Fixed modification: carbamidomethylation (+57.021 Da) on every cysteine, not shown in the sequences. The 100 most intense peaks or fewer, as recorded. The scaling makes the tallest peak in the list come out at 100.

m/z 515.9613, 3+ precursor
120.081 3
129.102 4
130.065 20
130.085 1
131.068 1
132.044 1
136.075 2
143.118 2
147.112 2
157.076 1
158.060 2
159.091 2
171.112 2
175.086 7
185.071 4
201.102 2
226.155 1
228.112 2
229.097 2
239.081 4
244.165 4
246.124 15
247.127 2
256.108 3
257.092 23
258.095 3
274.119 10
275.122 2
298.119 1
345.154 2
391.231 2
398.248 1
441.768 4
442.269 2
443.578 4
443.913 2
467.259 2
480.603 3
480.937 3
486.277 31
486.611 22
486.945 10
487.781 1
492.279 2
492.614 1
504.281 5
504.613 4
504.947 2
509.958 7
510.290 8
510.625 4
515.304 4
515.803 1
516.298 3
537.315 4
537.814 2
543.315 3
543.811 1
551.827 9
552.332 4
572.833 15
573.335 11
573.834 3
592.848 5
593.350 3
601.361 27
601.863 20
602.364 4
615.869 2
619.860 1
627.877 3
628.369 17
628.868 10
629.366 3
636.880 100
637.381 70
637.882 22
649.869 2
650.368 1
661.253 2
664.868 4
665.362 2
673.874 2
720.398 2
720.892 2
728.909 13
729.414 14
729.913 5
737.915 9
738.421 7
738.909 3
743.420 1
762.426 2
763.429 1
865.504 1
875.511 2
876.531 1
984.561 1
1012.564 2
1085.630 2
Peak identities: 147.112 -> y1, 244.165 -> y2, 391.231 -> y3, 762.426 -> y6, 875.511 -> y7, 551.827 -> y9++, 601.361 -> y10++, 636.880 -> y11++, 737.915 -> y12++, 492.279 -> y12+++, 274.119 -> b2, 345.154 -> b3, 129.102 -> y1-H2O, 130.085 -> y1-NH3, 226.155 -> y2-H2O, 1085.630 -> y9-NH3, 543.315 -> y9-NH3++, 592.848 -> y10-NH3++, 627.877 -> y11-H2O++, 628.369 -> y11-NH3++, 728.909 -> y12-H2O++, 256.108 -> b2-H2O, 246.124 -> a2, 509.958 -> prec-H2O+++, 143.118 -> internal-AV-CO, 171.112 -> internal-AV, 398.248 -> internal-AVAR, 120.081 -> imm(F), 159.091 -> imm(W), 247.127 -> a2 iso1, 275.122 -> b2 iso1, 492.614 -> y12+++ iso1, 510.290 -> prec-H2O+++ iso1, 510.625 -> prec-H2O+++ iso2, 552.332 -> y9++ iso1, 593.350 -> y10-NH3++ iso1, 601.863 -> y10++ iso1, 602.364 -> y10++ iso2, 628.868 -> y11-NH3++ iso1, 629.366 -> y11-NH3++ iso2, 637.381 -> y11++ iso1, 637.882 -> y11++ iso2, 729.414 -> y12-H2O++ iso1, 729.913 -> y12-H2O++ iso2, 738.421 -> y12++ iso1, 763.429 -> y6 iso1
Top hit: AW[+15.9949]AVARLSQRFPK
Confidence in the match: fairly high
Lower-ranked matches: none close
Mods: oxidation on W2; Formula: C71H112N22O17; Theoretical neutral mass: 1544.8576 Da; Intensity explained: 64%; Backbone bonds with an ion: 9 of 12; Organism: Homo sapiens; Order not shown by the fragments: A5-R6, S8-R10

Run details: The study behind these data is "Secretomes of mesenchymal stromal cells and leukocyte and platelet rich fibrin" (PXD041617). Sample organism: Homo sapiens. The sample: material: L-PRF conditioned medium; extract: conditioned medium, 3 kDa ultrafiltration. The protein sample was treated with trypsin for digestion. Peptides were fragmented with HCD and the spectra were recorded on LTQ Orbitrap Elite.